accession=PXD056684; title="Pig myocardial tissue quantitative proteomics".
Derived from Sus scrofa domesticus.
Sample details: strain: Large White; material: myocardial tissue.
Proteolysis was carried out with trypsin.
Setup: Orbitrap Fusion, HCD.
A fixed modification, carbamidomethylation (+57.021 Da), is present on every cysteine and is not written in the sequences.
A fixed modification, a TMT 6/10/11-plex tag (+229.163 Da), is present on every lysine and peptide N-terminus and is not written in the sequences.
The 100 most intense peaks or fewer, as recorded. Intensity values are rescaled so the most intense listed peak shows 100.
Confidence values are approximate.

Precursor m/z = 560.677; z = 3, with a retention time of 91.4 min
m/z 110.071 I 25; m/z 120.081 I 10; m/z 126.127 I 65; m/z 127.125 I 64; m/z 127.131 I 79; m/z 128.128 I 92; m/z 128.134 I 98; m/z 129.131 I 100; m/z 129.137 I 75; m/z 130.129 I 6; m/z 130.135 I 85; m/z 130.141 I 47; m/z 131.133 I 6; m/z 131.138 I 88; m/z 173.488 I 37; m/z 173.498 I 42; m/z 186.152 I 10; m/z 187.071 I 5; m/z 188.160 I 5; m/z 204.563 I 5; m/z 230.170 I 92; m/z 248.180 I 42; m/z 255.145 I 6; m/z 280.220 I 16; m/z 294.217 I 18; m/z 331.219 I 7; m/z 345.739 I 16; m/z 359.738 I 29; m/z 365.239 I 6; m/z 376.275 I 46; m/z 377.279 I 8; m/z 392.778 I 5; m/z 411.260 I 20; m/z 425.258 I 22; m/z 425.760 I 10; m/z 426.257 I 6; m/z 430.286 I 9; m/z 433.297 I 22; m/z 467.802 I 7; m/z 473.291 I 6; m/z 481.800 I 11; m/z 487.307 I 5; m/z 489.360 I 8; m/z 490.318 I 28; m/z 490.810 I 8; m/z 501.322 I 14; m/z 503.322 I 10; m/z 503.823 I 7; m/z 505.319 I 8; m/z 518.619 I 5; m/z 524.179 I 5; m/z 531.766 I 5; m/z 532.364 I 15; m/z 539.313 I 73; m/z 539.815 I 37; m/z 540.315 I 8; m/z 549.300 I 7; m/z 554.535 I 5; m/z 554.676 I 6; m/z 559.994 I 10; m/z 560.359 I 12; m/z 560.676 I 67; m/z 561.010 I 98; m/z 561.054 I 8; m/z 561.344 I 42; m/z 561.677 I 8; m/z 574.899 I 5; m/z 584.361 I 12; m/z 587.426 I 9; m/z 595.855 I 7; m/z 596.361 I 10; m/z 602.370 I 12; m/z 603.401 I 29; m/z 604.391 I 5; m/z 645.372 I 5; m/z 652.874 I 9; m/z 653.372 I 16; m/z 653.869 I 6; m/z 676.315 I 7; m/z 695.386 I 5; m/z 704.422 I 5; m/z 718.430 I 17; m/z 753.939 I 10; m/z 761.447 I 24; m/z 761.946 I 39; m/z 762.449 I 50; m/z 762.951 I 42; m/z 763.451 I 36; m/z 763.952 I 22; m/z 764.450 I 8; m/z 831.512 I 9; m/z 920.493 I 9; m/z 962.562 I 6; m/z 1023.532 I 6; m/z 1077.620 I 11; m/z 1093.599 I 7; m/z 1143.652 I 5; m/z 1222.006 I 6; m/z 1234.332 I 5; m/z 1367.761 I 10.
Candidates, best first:
* KMMLDLNK, probability 0.99
Calculated monoisotopic mass: 1679.0083 Da | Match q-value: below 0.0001 | Order not fixed by the main ion series: none
Peak annotations:
129.13 reporter
561.01 prec 3+ isotope
128.13 reporter
128.13 reporter
230.17 intact tag
131.14 reporter
130.14 reporter
127.13 reporter
129.14 reporter
539.31 b(5) 2+
560.68 prec 3+
126.13 reporter
127.13 reporter
130.14 reporter
376.28 y(1)
561.34 prec 3+ 2nd isotope
539.82 b(5) 2+ isotope
603.40 y(3)
359.74 b(2) 2+
490.32 y(2)
425.26 b(3) 2+
294.22 b(1) 2+
718.43 y(4)
1077.62 b(5)
481.80 b(4) 2+
425.76 b(3) 2+ isotope
587.43 b(1)
652.87 b(7) 2+
831.51 y(5)
377.28 y(1) isotope
540.32 b(5) 2+ 2nd isotope
561.68 prec 3+ 3rd isotope
1093.60 y(7)
595.86 b(6) 2+
962.56 y(6)
131.13 reporter
473.29 y(2)-NH3
130.13 reporter
554.68 prec-H2O 3+